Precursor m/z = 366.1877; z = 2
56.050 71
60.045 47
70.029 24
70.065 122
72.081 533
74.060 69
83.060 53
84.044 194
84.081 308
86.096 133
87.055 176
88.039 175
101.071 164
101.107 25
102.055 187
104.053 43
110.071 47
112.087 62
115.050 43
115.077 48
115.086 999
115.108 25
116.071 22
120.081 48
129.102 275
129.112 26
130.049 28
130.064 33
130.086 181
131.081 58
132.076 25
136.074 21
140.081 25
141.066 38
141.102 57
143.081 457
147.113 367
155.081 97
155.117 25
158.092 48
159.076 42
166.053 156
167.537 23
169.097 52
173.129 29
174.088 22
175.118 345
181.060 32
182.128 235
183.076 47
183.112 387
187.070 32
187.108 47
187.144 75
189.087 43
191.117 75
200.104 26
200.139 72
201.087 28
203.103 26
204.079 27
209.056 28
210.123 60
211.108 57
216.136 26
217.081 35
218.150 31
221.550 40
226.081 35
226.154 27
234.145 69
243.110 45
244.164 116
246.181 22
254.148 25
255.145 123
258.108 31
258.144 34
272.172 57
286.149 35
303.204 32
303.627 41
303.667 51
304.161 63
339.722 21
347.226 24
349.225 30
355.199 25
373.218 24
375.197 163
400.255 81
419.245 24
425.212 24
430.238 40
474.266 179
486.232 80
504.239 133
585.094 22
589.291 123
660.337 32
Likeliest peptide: AADTTPR (confident, 99%)
Mods: none | Elemental formula: C29H50N10O12 | Cleavages seen: 5 of 6 | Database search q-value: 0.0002
What each peak is:
  70.065 imm(P)
  74.060 imm(T)
  88.039 imm(D)
  112.087 imm(R-NH3)
  115.086 a2
  129.112 imm(R)
  143.081 b2
  158.092 y1-NH3
  175.118 y1
  255.145 y2-NH3
  258.108 b3
  272.172 y2
  373.218 y3
  474.266 y4
  589.291 y5

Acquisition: Organisms in this study: Caenorhabditis elegans and Homo sapiens. enzyme=trypsin. How were the spectra acquired? On Q Exactive HF, using HCD.